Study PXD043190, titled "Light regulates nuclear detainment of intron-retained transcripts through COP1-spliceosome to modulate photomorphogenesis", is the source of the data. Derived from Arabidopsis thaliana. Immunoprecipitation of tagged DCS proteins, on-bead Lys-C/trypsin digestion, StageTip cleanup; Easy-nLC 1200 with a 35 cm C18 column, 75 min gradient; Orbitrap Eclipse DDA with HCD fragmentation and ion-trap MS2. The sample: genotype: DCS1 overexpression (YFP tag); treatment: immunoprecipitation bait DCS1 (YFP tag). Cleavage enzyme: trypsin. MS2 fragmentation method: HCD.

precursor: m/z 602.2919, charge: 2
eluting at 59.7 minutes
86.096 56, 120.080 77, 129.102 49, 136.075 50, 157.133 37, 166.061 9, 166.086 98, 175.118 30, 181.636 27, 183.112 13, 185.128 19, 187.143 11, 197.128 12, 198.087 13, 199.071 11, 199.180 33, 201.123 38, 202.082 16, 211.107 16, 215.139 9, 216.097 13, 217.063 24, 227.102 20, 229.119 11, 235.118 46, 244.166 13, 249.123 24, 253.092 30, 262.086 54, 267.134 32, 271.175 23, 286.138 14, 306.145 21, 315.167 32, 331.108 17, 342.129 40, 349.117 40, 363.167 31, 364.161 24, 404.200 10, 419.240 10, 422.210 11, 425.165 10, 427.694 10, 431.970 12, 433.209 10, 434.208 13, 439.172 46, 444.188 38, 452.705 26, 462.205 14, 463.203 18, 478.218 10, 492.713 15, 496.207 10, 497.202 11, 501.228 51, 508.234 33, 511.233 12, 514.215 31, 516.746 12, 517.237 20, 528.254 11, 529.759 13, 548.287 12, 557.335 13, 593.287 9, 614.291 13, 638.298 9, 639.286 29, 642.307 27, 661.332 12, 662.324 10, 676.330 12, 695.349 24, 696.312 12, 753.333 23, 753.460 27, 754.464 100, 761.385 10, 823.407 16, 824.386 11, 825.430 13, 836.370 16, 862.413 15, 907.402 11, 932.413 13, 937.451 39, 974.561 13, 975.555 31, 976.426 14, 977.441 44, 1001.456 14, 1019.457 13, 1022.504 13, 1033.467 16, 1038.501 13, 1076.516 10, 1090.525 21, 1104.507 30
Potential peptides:
1. LAPHEFQGGTF: very strong, 99%
Calculated mass: 1202.5720 Da
Precursor error: -2.3 ppm
Bond coverage: 7 of 10
Observed mass: 1202.569 Da
Residues whose order the peaks leave open: L1-A2, P3-H4
Ion assignments:
| m/z | ion |
|---|---|
| 166.086 | y1+ |
| 120.080 | immonium F |
| 86.096 | immonium L/I |
| 501.228 | y9-H2O++ |
| 937.451 | b9+ |
| 157.133 | a2+ |
| 267.134 | y2+ |
| 363.167 | y4-H2O+ |
| 639.286 | internal PHEFQ |
| 452.705 | y8-H2O++ |
| 695.349 | b6+ |
| 249.123 | y2-H2O+ |
| 364.161 | internal PHE |
| 306.145 | y3-H2O+ |
| 185.128 | b2+ |
| 823.407 | b7+ |
| 862.413 | b8-H2O+ |
| 1001.456 | y9-H2O+ |
| 1019.457 | y9+ |
| 1038.501 | b10+ |
| 198.087 | internal GGT-H2O |
| 216.097 | internal GGT |
| 696.312 | internal PHEFQG |
| 548.287 | b5+ |
| 511.233 | b10-NH3++ |
| 419.240 | b4+ |
| 638.298 | y6-H2O+ |
| 593.287 | parent-H2O++ |